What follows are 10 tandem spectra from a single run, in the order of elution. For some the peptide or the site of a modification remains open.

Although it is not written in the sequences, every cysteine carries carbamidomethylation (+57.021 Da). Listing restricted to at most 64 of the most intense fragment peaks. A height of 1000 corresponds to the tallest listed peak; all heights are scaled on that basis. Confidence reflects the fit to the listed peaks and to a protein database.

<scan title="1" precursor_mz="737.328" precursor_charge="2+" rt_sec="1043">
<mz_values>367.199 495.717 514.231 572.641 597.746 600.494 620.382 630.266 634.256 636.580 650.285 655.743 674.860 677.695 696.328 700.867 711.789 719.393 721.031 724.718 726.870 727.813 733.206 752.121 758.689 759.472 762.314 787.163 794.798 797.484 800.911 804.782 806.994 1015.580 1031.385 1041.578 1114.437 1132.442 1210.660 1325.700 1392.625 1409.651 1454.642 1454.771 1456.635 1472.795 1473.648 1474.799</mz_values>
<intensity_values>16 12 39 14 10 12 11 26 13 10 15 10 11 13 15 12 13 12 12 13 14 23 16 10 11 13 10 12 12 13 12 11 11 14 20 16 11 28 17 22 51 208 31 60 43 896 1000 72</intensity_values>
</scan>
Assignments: 367.199 -> y3, 514.231 -> y4, 1031.385 -> y9, 1132.442 -> y10, 1114.437 -> y10-H2O, 1473.648 -> prec
Shortlist:
  KVNTGCNADM[Oxidation]GYK [good, 90%]

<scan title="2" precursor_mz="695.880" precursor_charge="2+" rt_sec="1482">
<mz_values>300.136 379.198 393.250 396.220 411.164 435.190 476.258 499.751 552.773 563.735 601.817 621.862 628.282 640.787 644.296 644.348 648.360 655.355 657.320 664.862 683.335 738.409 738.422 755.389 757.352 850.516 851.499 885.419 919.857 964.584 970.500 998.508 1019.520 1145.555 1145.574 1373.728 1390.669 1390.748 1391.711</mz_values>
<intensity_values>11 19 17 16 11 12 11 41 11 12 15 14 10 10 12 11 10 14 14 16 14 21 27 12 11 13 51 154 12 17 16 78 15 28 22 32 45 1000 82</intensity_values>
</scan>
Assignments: 393.250 -> y3, 757.352 -> b7, 885.419 -> b8, 998.508 -> b9, 499.751 -> b9²⁺, 1145.574 -> b10, 1390.748 -> prec
Shortlist:
  NVTRGDNQIFVK [good, 90%]

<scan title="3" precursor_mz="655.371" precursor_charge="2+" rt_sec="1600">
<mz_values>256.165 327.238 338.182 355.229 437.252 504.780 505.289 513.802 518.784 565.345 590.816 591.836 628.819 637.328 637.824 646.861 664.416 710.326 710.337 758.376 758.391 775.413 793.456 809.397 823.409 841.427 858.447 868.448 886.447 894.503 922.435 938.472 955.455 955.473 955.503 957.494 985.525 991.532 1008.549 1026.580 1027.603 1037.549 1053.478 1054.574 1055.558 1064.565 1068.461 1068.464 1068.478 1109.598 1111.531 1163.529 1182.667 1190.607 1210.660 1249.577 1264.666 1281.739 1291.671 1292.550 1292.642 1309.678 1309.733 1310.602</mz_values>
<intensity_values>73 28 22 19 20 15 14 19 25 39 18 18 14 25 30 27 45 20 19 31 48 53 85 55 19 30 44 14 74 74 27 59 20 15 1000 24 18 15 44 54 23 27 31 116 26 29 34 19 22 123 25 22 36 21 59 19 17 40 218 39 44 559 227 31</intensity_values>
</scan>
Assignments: 338.182 -> y2, 955.503 -> y7, 1054.574 -> y8, 1210.660 -> y10, 256.165 -> b3, 355.229 -> b4, 809.397 -> y6-H2O, 938.472 -> y7-NH3, 1037.549 -> y8-NH3, 518.784 -> y8-H2O²⁺, 327.238 -> a4, 646.861 -> prec-NH3²⁺, 1309.733 -> prec
Shortlist:
  VGVVKLFDNYR [good, 90%]

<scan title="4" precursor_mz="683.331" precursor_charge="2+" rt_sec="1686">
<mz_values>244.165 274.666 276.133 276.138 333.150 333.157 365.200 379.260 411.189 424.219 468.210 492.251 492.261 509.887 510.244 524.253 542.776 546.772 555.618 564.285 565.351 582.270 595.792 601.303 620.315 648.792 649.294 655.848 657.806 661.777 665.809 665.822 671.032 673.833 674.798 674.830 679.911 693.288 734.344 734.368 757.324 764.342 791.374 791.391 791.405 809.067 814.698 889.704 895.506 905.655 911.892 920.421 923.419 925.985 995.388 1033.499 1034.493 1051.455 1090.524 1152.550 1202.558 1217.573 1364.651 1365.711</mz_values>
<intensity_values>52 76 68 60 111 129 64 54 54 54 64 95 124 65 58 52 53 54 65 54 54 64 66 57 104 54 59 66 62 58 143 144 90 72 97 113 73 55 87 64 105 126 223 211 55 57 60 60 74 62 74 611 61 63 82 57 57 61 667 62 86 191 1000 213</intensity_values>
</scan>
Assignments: 492.261 -> y4, 620.315 -> y5, 734.368 -> y6, 791.374 -> y7, 920.421 -> y8, 1033.499 -> y9, 1090.524 -> y10, 276.133 -> b2, 333.157 -> b3, 674.830 -> prec-NH3²⁺
Shortlist:
  FQGIEGNQGPYR [firm, 99%]

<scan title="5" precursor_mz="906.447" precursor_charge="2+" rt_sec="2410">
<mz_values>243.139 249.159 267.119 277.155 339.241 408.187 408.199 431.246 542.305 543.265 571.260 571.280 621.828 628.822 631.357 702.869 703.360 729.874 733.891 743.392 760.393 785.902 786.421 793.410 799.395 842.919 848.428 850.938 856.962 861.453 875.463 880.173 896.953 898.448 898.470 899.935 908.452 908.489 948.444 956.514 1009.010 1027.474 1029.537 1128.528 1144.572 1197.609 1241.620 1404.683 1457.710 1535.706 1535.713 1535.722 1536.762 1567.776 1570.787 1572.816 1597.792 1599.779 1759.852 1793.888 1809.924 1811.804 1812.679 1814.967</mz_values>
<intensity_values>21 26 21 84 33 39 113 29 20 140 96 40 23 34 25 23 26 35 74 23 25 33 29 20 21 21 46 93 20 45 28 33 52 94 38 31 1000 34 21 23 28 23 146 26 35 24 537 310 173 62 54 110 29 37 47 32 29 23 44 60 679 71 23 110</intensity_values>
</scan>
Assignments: 431.246 -> y3, 631.357 -> y5, 760.393 -> y6, 861.453 -> y7, 1029.537 -> y9, 277.155 -> b2, 408.199 -> b3, 571.260 -> b4, 249.159 -> a2, 543.265 -> a4, 896.953 -> prec-H2O²⁺
Shortlist:
  YIMYPNPATETVHFK at M+1 [good, 85%]

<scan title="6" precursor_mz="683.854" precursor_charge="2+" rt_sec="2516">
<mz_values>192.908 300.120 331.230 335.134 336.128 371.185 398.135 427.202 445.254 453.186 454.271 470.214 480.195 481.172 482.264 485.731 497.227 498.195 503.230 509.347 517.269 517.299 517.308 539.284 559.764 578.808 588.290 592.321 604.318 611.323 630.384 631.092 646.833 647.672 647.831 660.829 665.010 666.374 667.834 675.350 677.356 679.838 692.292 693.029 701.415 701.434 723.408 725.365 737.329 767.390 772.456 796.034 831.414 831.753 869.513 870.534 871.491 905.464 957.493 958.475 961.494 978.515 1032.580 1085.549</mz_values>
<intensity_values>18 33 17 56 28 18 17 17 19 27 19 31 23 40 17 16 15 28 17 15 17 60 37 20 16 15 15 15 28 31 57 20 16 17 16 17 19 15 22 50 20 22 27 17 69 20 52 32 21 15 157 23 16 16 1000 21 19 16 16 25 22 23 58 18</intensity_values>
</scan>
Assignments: 331.230 -> y3, 517.299 -> y5, 630.384 -> y6, 701.415 -> y7, 772.456 -> y8, 869.513 -> y9, 1032.580 -> y10, 335.134 -> b3, 498.195 -> b4, 737.329 -> b7, 646.833 -> y12-NH3²⁺, 480.195 -> b4-H2O, 481.172 -> b4-NH3, 675.350 -> prec-NH3²⁺, 482.264 -> internal PAALE, 539.284 -> internal PAALEG
Shortlist:
  GYNYPAALEGALK [firm, 99%]

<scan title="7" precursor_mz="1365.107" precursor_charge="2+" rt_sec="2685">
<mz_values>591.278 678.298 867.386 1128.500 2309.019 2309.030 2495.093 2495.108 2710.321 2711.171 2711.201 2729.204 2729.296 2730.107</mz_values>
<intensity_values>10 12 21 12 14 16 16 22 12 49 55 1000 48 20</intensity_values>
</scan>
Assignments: 867.386 -> y7, 1128.500 -> y9, 2309.030 -> y21, 2495.093 -> y23, 591.278 -> b6, 2729.204 -> prec
Shortlist:
  SFADGLSSGNYTATTQNFGEVEDYR [good, 90%]

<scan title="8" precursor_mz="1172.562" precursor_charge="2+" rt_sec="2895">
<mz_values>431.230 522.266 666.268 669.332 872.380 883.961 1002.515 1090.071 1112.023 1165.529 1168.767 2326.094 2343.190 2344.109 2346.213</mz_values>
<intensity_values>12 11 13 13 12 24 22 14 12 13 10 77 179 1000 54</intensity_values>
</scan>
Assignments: 522.266 -> y4, 669.332 -> y5, 1002.515 -> y8, 872.380 -> b8, 2344.109 -> prec
Shortlist:
  NMGFEGVHLDIEPHVFPDYK [tentative, 60%]

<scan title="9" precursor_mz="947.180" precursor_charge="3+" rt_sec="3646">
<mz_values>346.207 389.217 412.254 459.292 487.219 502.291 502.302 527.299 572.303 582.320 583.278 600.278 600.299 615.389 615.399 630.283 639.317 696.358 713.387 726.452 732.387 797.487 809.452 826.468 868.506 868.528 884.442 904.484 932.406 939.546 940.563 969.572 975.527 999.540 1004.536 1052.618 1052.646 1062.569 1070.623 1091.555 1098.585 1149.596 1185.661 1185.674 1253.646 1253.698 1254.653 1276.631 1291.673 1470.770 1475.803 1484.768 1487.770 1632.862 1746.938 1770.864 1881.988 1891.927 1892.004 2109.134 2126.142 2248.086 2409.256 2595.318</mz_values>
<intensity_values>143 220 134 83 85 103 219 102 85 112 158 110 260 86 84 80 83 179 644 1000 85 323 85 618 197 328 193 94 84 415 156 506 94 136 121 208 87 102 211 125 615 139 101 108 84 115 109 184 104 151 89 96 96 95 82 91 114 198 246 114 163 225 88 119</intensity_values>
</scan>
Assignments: 346.207 -> y4, 459.292 -> y5, 726.452 -> y8, 797.487 -> y9, 868.528 -> y10, 969.572 -> y11, 1070.623 -> y12, 1487.770 -> y16, 412.254 -> b4, 713.387 -> b7, 826.468 -> b8, 939.546 -> b9, 1052.646 -> b10, 1052.618 -> y12-H2O, 527.299 -> y12-NH3²⁺, 1253.698 -> y14-H2O, 1254.653 -> y14-NH3, 1770.864 -> y18-NH3, 2109.134 -> y21-H2O, 2595.318 -> y26-H2O, 696.358 -> b7-NH3, 809.452 -> b8-NH3
Shortlist:
  IINASDVLILNWESSNTTAAPAVLAAGK [good, 90%]
Looks chimeric with: FIQLIQGSTGNEITIEK, 2+, precursor 946.01. Ions: 389.217 -> b3, 502.302 -> b4, 615.389 -> b5, 1091.555 -> y10, 1276.631 -> y12

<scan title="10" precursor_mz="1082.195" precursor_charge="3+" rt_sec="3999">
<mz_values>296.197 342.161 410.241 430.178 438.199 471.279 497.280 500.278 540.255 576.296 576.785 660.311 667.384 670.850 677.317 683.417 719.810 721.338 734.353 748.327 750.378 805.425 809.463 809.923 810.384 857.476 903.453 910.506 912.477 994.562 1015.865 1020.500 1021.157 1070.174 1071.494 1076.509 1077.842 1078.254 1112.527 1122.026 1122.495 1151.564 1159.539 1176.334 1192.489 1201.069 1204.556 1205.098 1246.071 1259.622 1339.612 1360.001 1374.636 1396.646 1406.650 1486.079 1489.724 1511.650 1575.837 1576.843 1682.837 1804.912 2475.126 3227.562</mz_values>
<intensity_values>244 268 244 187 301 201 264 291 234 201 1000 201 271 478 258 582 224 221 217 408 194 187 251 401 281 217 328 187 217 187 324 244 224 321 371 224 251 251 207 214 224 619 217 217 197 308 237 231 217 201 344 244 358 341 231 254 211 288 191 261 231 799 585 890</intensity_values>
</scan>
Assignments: 1151.564 -> y11, 576.296 -> y11²⁺, 677.317 -> y13²⁺, 2475.126 -> y25, 683.417 -> b7, 857.476 -> b9, 1804.912 -> b19, 500.278 -> y5-H2O, 910.506 -> b10-H2O, 1076.509 -> prec-NH3³⁺
Shortlist:
  LANSIAISSAANSSAFIDASSDPSYNATTNVGK [tentative, 60%]

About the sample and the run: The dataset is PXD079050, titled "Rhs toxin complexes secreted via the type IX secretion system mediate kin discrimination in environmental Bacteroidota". The sample material stems from Chryseobacterium nematophagum. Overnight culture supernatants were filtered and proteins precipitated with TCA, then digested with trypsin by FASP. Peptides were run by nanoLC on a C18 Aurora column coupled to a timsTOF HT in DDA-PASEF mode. Experimental condition: material: culture supernatant (secreted proteins); genotype: wild type; time: overnight culture; extract: TCA precipitation. Digested with trypsin. Instrument: timsTOF HT.